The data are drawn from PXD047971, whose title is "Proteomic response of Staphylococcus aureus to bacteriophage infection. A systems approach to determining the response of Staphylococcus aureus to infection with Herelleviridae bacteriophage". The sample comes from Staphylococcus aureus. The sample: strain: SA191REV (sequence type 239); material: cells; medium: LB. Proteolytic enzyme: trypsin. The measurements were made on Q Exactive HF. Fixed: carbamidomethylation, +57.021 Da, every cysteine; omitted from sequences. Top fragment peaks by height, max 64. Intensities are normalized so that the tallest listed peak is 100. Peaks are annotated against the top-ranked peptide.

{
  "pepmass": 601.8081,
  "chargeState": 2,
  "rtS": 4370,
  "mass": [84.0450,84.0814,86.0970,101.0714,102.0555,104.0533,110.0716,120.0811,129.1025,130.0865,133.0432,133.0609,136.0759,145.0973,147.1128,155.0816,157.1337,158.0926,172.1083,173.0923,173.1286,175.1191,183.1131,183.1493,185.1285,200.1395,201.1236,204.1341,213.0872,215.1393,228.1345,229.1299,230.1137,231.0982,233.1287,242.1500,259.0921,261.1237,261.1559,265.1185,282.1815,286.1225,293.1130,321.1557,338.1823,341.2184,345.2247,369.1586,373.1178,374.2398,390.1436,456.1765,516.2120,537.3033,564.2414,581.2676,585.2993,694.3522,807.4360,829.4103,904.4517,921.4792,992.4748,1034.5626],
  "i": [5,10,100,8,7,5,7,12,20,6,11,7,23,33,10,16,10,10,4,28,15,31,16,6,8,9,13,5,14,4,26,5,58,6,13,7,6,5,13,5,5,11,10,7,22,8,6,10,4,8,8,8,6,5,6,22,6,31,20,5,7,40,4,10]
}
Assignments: 147.1128: y1 | 204.1341: y2 | 261.1559: y3 | 374.2398: y4 | 537.3033: y5 | 829.4103: y7 | 992.4748: y8 | 129.1025: y1-H2O | 130.0865: y1-NH3 | 183.1493: a2 | 228.1345: internal IGG | 456.1765: internal YEY | 84.0450: immonium E-H2O | 84.0814: immonium K-NH3 | 86.0970: immonium L/I | 102.0555: immonium E | 136.0759: immonium Y
Best candidate: LPYEYYIGGK
Confidence: 0.99
Other candidates: none close
Theoretical neutral mass: 1201.6019 Da | Precursor mass error: -0.2 ppm | Bond coverage: 7 of 9